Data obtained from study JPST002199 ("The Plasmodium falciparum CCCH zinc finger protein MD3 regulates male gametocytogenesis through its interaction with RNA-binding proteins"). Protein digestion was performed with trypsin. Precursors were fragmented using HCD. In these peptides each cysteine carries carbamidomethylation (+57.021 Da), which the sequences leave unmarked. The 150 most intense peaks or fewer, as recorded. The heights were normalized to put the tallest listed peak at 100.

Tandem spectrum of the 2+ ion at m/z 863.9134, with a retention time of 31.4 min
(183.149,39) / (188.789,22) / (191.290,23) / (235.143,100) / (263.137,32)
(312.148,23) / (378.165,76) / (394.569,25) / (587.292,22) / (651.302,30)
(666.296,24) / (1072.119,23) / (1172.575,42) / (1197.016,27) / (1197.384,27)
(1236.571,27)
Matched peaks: y5 651.302, y10 1236.571, b2 263.137, b3 378.165, y10-64 1172.575, a2 235.143
Shortlist:
#1 YVDLTQDQIDELM(ox)K 0.90
Modifications: oxidation on M13 | Chemical formula: C74H119N17O28S | Explained intensity: 55% | Cleavages seen: 4 of 13 | Measured neutral mass: 1725.812 Da | Order not fixed by the main ion series: Y1-V2, T5-I9, D10-K14